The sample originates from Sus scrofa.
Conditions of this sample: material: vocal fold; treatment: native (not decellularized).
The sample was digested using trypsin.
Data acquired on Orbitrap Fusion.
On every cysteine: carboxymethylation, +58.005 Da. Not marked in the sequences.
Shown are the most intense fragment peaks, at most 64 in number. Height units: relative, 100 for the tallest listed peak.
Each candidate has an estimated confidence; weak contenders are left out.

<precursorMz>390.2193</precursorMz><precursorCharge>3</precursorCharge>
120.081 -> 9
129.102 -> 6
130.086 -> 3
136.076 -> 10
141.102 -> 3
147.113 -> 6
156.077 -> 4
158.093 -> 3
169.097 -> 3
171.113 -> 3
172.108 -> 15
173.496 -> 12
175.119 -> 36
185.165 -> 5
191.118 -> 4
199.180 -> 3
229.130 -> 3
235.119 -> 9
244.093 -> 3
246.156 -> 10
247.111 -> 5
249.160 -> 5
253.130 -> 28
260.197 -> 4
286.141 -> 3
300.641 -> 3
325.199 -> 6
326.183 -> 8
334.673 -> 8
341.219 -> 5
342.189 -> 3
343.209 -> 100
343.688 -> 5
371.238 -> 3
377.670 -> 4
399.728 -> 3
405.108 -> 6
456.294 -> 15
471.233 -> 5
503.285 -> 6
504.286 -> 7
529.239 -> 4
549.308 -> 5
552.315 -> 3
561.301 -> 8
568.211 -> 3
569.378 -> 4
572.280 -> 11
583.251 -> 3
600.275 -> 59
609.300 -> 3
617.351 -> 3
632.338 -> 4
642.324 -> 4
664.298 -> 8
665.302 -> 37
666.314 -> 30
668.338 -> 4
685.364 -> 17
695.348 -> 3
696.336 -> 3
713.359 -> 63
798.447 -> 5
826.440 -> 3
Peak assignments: {"y1": 175.119, "y2": 246.156, "y3": 343.209, "y3²⁺": 172.108, "y4": 456.294, "y5": 569.378, "y9²⁺": 549.308, "b3": 342.189, "b4": 471.233, "b5": 600.275, "b5²⁺": 300.641, "b6": 713.359, "b7": 826.440, "y2-NH3": 229.130, "y3-H2O": 325.199, "y3-NH3": 326.183, "b5-NH3": 583.251, "b6-H2O": 695.348, "b6-NH3": 696.336, "a2": 158.093, "a5": 572.280, "a6": 685.364, "a7": 798.447, "internal PA-CO": 141.102, "internal PA": 169.097, "internal NREE": 529.239}
Top hit: ANREELLPAR - high, 99%
Mods: none | Chemical formula: C49H85N17O16 | Theoretical neutral mass: 1167.6360 Da | Precursor mass error: +0.0 ppm | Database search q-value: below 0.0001 | Neutral mass: 1167.636 Da